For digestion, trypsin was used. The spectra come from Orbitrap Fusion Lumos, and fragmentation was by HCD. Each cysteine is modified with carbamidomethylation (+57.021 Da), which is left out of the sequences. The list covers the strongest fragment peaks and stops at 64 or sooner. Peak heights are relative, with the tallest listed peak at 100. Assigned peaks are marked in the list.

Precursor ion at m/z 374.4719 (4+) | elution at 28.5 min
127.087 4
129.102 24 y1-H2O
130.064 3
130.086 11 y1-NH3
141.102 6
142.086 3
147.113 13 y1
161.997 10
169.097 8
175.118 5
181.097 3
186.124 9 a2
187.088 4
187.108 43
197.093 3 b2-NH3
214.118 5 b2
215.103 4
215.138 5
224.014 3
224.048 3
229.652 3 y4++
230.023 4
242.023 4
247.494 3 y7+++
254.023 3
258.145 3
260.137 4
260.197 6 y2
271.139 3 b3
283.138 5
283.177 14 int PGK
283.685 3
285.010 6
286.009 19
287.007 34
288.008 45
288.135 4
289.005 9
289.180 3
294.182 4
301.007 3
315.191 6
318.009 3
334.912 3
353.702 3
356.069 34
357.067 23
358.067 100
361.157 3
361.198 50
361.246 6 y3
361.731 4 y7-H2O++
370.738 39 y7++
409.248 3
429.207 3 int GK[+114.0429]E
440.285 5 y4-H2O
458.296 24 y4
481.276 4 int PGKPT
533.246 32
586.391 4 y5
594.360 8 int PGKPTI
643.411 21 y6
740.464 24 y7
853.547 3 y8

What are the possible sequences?
VNGK[+114.0429]ELPGKPTIK, confident

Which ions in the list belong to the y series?
y1, y2, y3, y4, y5, y6, y7 and y8.

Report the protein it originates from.
Myosin-binding protein C, fast-type (Mybpc2, Q5XKE0), residues 71 to 83.

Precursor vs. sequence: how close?
Theory gives m/z 374.4714; the error is then +1.3 ppm.

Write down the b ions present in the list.
b2 and b3.